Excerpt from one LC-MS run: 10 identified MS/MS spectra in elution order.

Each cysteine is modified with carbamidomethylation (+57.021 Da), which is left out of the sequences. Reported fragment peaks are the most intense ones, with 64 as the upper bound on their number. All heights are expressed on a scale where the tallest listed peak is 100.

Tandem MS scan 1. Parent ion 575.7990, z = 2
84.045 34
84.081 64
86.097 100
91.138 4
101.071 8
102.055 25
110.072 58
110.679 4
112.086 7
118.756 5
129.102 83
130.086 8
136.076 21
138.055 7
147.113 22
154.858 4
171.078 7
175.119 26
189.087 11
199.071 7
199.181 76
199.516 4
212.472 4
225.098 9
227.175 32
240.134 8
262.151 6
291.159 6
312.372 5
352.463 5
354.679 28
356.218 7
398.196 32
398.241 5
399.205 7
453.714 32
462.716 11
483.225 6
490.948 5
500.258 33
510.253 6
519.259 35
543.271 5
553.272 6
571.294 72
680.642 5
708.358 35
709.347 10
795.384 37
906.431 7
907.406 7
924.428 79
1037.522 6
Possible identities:
  LLESHATHSR - 99%
Modified residues: none; Theoretical neutral mass: 1149.5891 Da; Error: -4.9 ppm; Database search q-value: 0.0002; Protein match: Sodium/hydrogen exchanger (MEDL_48124, A0A8S3U0U7); Taxon: Mytilus edulis
Assigned peaks: 84.045 is imm. E-H2O, 86.097 is imm. L/I, 102.055 is imm. E, 110.072 is imm. H, 112.086 is imm. R-NH3, 175.119 is y1, 199.181 is a2, 225.098 is internal SH, 227.175 is b2, 262.151 is y2, 354.679 is y6^2, 356.218 is b3, 398.196 is y7^2, 399.205 is y3, 453.714 is y8-H2O^2, 462.716 is y8^2, 483.225 is y4-NH3, 500.258 is y4, 510.253 is y9-H2O^2, 519.259 is y9^2, 571.294 is y5, 708.358 is y6, 795.384 is y7, 907.406 is y8-NH3, 924.428 is y8

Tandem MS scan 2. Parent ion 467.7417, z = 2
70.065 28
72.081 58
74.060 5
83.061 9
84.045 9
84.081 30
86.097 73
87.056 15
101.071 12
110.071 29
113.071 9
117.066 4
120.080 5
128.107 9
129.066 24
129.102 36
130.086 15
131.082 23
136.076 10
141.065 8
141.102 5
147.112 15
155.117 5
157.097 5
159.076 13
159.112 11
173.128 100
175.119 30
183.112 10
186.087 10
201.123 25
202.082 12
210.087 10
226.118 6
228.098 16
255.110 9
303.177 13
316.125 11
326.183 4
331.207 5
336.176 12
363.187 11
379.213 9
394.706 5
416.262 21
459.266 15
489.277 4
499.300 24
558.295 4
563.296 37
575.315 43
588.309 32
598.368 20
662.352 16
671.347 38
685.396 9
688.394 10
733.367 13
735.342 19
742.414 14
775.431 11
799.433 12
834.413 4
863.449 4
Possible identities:
  AGGSVM(+15.99)IQR - 99%
Modified residues: oxidation on M6; Theoretical neutral mass: 933.4702 Da; Error: -1.4 ppm; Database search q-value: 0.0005
Assigned peaks: 72.081 is imm. V, 84.045 is imm. Q-NH3, 86.097 is imm. L/I, 101.071 is a2, 129.066 is b2, 175.119 is y1, 186.087 is b3, 202.082 is internal GGS, 255.110 is b4-H2O, 303.177 is y2, 394.706 is y7-H2O^2, 416.262 is y3, 499.300 is y4-CH4SO, 563.296 is y4, 598.368 is y5-CH4SO, 685.396 is y6-CH4SO

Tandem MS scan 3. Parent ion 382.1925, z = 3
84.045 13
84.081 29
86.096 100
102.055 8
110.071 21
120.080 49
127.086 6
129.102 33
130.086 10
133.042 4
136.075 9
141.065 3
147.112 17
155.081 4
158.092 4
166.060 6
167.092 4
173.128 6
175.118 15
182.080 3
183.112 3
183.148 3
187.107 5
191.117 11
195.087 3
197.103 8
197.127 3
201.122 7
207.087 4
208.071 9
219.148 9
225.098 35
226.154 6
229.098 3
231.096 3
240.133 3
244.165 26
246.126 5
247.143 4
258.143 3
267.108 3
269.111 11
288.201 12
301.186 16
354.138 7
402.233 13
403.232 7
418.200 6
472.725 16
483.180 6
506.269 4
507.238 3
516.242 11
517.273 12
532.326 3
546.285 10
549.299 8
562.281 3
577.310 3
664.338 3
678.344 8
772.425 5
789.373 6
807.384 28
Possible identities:
  ISHEEFTGPK - 99%
Modified residues: none; Theoretical neutral mass: 1143.5560 Da; Error: -0.3 ppm; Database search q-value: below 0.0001; Protein match: peptidylprolyl isomerase (MEDL_39664, A0A8S3T477); Taxon: Mytilus edulis
Assigned peaks: 84.045 is imm. E-H2O, 84.081 is imm. K-NH3, 86.096 is imm. L/I, 102.055 is imm. E, 110.071 is imm. H, 120.080 is imm. F, 127.086 is internal GP-CO, 129.102 is y1-H2O, 130.086 is y1-NH3, 147.112 is y1, 155.081 is internal GP, 173.128 is a2, 183.112 is b2-H2O, 197.103 is internal SH-CO, 201.122 is b2, 207.087 is internal SH-H2O, 225.098 is internal SH, 226.154 is y2-H2O, 244.165 is y2, 267.108 is internal HE, 301.186 is y3, 354.138 is internal SHE, 402.233 is y4, 472.725 is y8^2, 483.180 is internal SHEE, 507.238 is y9-H2O^2, 516.242 is y9^2, 549.299 is y5, 678.344 is y6, 789.373 is y7-H2O, 807.384 is y7

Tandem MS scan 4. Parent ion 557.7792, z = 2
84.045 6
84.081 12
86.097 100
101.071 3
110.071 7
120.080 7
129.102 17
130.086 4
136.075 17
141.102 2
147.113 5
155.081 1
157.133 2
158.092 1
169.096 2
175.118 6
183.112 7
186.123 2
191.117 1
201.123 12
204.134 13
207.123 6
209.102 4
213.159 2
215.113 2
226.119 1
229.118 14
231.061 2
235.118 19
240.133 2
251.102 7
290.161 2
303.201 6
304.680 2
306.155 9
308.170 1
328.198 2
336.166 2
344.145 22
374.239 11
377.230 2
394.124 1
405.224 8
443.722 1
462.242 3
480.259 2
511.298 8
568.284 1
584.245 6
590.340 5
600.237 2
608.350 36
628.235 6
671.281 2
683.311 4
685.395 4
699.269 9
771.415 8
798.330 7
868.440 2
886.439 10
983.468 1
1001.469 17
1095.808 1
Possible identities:
  IDDYPHAVGK - 99%
Modified residues: none; Theoretical neutral mass: 1113.5455 Da; Error: -1.5 ppm; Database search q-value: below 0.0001; Protein match: Dolichyl-diphosphooligosaccharide--protein glycosyltransferase 48 kDa subunit (MEDL_40754, A0A8S3T8M1); Taxon: Mytilus edulis
Assigned peaks: 84.081 is imm. K-NH3, 86.097 is imm. L/I, 110.071 is imm. H, 129.102 is y1-H2O, 130.086 is y1-NH3, 136.075 is imm. Y, 147.113 is y1, 186.123 is y2-H2O, 201.123 is a2, 204.134 is y2, 207.123 is internal PH-CO, 209.102 is internal HA, 229.118 is b2, 231.061 is internal DD, 235.118 is internal PH, 303.201 is y3, 304.680 is y6^2, 306.155 is internal PHA, 308.170 is internal HAV, 344.145 is b3, 374.239 is y4, 394.124 is internal DDY, 405.224 is internal PHAV, 443.722 is y8^2, 462.242 is internal PHAVG, 511.298 is y5, 608.350 is y6, 771.415 is y7, 886.439 is y8, 1001.469 is y9

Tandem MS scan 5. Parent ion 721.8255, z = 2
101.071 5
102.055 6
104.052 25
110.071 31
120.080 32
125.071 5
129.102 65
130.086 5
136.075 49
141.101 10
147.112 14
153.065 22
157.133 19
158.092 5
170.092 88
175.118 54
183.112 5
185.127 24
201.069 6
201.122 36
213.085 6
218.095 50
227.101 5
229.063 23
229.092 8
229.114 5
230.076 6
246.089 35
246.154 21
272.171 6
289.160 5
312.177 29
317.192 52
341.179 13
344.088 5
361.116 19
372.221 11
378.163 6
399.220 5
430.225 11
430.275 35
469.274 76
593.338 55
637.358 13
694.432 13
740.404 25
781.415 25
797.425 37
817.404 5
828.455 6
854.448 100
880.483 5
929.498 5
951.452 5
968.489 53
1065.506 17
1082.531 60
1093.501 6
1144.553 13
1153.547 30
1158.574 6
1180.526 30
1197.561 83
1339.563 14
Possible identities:
  NMDNNGGFYIAAR - 99%
Modified residues: none; Theoretical neutral mass: 1441.6408 Da; Error: -3.0 ppm; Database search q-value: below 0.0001; Protein match: Tyrosine-protein kinase (MEDL_6393, A0A8S3Q462); Taxon: Mytilus edulis
Assigned peaks: 104.052 is imm. M, 120.080 is imm. F, 136.075 is imm. Y, 157.133 is internal IA-CO, 158.092 is y1-NH3, 175.118 is y1, 185.127 is internal IA, 218.095 is a2, 229.063 is b2-NH3, 229.092 is internal NN, 230.076 is internal DN, 246.089 is b2, 246.154 is y2, 317.192 is y3, 344.088 is b3-NH3, 361.116 is b3, 399.220 is y7^2, 430.275 is y4, 593.338 is y5, 740.404 is y6, 797.425 is y7, 854.448 is y8, 968.489 is y9, 1065.506 is y10-NH3, 1082.531 is y10, 1180.526 is y11-NH3, 1197.561 is y11

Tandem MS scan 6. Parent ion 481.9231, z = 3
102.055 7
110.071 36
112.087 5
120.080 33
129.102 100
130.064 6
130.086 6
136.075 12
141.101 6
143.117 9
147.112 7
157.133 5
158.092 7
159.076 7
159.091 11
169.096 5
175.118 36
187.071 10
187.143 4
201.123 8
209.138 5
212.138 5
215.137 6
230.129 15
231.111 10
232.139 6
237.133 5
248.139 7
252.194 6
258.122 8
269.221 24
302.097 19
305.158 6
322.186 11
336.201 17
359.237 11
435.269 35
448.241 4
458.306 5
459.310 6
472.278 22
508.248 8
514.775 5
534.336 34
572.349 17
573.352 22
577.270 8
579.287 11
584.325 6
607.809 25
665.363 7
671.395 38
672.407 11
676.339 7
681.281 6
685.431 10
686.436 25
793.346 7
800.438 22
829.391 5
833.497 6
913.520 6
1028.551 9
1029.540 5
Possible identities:
  TKGEDLEHVLFR - 98%
Modified residues: none; Theoretical neutral mass: 1442.7518 Da; Error: -3.0 ppm; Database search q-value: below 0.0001; Protein match: Phosphoacetylglucosamine mutase (MEDL_64208, A0A8S3VCR9); Taxon: Mytilus edulis
Assigned peaks: 102.055 is imm. E, 110.071 is imm. H, 112.087 is imm. R-NH3, 120.080 is imm. F, 158.092 is y1-NH3, 175.118 is y1, 212.138 is b2-H2O, 302.097 is internal GED, 305.158 is y2-NH3, 322.186 is y2, 336.201 is y5^2, 435.269 is y3, 448.241 is y11^3, 514.775 is y8^2, 534.336 is y4, 607.809 is y10^2, 671.395 is y5, 800.438 is y6, 913.520 is y7, 1028.551 is y8

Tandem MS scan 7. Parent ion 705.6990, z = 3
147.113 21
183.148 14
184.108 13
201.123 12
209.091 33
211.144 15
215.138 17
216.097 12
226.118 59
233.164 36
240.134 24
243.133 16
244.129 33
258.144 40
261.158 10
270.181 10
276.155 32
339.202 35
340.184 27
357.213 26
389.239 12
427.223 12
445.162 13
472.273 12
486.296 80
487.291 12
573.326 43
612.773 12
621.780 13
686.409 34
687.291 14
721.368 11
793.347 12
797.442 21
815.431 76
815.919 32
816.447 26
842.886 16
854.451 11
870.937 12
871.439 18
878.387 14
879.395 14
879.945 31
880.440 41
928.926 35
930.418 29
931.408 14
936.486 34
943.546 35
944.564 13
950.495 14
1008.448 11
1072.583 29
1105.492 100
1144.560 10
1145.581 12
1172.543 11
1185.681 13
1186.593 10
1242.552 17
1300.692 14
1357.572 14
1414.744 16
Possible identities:
  DKLESQNDLEKELSPLEK - 99%
Modified residues: none; Theoretical neutral mass: 2114.0743 Da; Error: +0.4 ppm; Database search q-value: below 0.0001; Protein match: TOM70 (MEDL_47691, A0A8S3TN41); Taxon: Mytilus edulis
Assigned peaks: 147.113 is y1, 183.148 is internal PL-CO, 201.123 is internal LS, 211.144 is internal PL, 215.138 is internal LE-CO, 216.097 is internal SQ, 226.118 is b2-H2O, 243.133 is internal LE, 244.129 is b2, 258.144 is y2-H2O, 276.155 is y2, 339.202 is b3-H2O, 340.184 is b3-NH3, 357.213 is b3, 389.239 is y3, 472.273 is y8^2, 486.296 is y4, 573.326 is y5, 686.409 is y6, 797.442 is y7-H2O, 815.431 is y14^2, 870.937 is y15-H2O^2, 871.439 is y15-NH3^2, 879.945 is y15^2, 880.440 is y15^2 M+1, 930.418 is b8, 936.486 is y16^2, 943.546 is y8, 1072.583 is y9, 1172.543 is b10, 1185.681 is y10, 1300.692 is y11, 1414.744 is y12
Probable second peptide in the scan: FITAVDIDHPECTENLSR, 3+, precursor 706.34. Ions: 261.158 is b2, 879.395 is y7, 1008.448 is y8, 1105.492 is y9, 1242.552 is y10, 1357.572 is y11

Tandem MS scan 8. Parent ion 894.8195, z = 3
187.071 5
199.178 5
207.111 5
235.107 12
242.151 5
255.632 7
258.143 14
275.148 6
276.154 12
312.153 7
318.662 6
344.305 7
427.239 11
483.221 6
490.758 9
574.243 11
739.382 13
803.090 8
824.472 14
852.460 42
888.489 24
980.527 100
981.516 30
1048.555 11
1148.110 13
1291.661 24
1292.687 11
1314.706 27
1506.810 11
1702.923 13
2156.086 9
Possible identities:
  VNGRPGASLQPVDFDKIKEELIEK - 90%
Modified residues: none; Theoretical neutral mass: 2681.4388 Da; Error: -0.8 ppm; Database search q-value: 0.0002; Protein match: pyruvate carboxylase (MEDL_25754, A0A8S3RTJ0); Taxon: Mytilus edulis
Assigned peaks: 258.143 is y2-H2O, 276.154 is y2, 312.153 is internal PVD, 427.239 is b4, 490.758 is b10^2, 739.382 is b8, 824.472 is a9, 852.460 is b9, 888.489 is y7, 980.527 is b10, 1291.661 is b13, 1506.810 is y12, 1702.923 is y14

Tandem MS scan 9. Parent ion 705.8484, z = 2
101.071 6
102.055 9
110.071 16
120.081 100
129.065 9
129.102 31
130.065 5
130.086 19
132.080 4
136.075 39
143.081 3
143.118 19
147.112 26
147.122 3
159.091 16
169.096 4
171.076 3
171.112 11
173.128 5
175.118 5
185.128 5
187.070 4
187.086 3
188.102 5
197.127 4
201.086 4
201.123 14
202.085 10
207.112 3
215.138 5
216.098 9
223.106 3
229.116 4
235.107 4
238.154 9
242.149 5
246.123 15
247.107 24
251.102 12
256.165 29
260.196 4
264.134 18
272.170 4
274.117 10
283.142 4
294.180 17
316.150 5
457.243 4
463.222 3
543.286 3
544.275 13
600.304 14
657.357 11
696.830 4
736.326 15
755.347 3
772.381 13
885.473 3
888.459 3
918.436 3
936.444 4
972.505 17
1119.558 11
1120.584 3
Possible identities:
  QYFSLDISYFK - 99%
Modified residues: none; Theoretical neutral mass: 1409.6867 Da; Error: -3.2 ppm; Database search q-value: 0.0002; Protein match: COP9 signalosome complex subunit 5 (MEDL_62249, A0A8S3V759); Taxon: Mytilus edulis
Assigned peaks: 101.071 is a1, 120.081 is imm. F, 129.102 is y1-H2O, 130.086 is y1-NH3, 136.075 is imm. Y, 147.112 is y1, 173.128 is internal SL-CO, 201.123 is internal SL, 207.112 is internal FS-CO, 223.106 is internal SY-CO, 229.116 is internal LD, 235.107 is internal FS, 251.102 is internal SY, 264.134 is a2, 274.117 is b2-H2O, 294.180 is y2, 316.150 is internal SLD, 457.243 is y3, 544.275 is y4, 657.357 is y5, 736.326 is b6-H2O, 755.347 is y6-NH3, 772.381 is y6, 885.473 is y7, 936.444 is b8-H2O, 972.505 is y8, 1119.558 is y9

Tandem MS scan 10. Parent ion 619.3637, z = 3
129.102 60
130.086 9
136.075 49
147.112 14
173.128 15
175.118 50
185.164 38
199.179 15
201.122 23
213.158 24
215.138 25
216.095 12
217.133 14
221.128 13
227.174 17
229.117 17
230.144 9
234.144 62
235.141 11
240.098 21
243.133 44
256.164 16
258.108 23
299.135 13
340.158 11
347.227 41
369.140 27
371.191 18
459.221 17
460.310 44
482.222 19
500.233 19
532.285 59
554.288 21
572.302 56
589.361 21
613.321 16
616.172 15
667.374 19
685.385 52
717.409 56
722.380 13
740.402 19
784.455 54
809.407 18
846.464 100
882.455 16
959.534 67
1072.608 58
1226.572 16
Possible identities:
  TSQAALLVLLEQELISK - 99%
Modified residues: none; Theoretical neutral mass: 1855.0666 Da; Error: +1.4 ppm; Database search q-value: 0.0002; Protein match: PPP4R1 (MEDL_32249, A0A8S3SFX2); Taxon: Mytilus edulis
Assigned peaks: 129.102 is y1-H2O, 130.086 is y1-NH3, 147.112 is y1, 173.128 is internal IS-CO, 185.164 is internal LV-CO, 199.179 is internal LL-CO, 201.122 is internal IS, 213.158 is internal LV, 215.138 is internal LE-CO, 216.095 is internal SQ, 227.174 is internal LL, 234.144 is y2, 240.098 is internal EQ-H2O, 243.133 is internal LE, 256.164 is internal AAL, 258.108 is internal EQ, 299.135 is b3-H2O, 347.227 is y3, 371.191 is internal LEQ, 459.221 is b5, 460.310 is y4, 500.233 is internal LEQE, 554.288 is b6-H2O, 572.302 is b6, 589.361 is y5, 667.374 is b7-H2O, 685.385 is b7, 717.409 is y6, 784.455 is b8, 846.464 is y7, 959.534 is y8, 1072.608 is y9

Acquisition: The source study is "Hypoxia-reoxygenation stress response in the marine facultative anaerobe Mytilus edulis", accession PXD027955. Sample species: Mytilus edulis. Sample details: material: digestive gland mitochondria; extract: phosphoprotein enrichment; treatment: normoxic control. Proteins were proteolysed with trypsin. Spectra from Q Exactive.